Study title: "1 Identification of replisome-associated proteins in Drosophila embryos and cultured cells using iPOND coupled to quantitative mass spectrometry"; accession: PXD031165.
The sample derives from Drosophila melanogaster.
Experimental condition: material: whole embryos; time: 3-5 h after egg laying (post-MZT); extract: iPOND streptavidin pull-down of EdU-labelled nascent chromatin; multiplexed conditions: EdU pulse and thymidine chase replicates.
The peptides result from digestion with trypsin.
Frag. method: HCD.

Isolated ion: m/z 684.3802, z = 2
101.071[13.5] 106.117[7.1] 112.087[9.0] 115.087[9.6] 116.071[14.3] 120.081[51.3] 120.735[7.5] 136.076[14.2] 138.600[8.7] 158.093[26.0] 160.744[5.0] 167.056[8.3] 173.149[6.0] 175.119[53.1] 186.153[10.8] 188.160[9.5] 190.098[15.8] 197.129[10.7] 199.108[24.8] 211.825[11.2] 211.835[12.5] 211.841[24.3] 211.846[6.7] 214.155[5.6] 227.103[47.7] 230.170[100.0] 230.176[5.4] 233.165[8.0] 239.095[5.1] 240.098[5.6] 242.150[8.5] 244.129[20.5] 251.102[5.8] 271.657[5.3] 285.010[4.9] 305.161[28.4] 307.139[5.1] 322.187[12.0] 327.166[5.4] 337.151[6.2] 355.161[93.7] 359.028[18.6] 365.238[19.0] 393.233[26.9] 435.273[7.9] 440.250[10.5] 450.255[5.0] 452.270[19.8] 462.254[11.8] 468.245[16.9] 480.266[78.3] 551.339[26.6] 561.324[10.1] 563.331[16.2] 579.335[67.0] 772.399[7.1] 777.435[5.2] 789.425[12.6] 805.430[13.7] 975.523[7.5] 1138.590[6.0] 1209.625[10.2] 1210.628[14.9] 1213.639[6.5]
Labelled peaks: y1 = 175.119; y2 = 322.187; y3 = 435.273; y4 = 563.331; y6 = 789.425; y8 = 975.523; b1 = 393.233; b2 = 480.266; b3 = 579.335; b5 = 805.430; y1-NH3 = 158.093; y2-NH3 = 305.161; y6-NH3 = 772.399; b2-H2O = 462.254; b3-H2O = 561.324; a1 = 365.238; a2 = 452.270; a3 = 551.339; a5 = 777.435; internal VP = 197.129; internal PE-CO = 199.108; internal QL-CO = 214.155; internal PE = 227.103; internal QL = 242.150; internal PEQ-H2O = 337.151; internal PEQ = 355.161; internal PEQL = 468.245; imm Q = 101.071; imm R-NH3 = 112.087; imm F = 120.081; imm Y = 136.076; tag ion = 230.170
Leading candidate: [TMT6plex]-YSVPEQLFR 99%
Explained intensity: 74%
Residues whose order the peaks leave open: P4-E5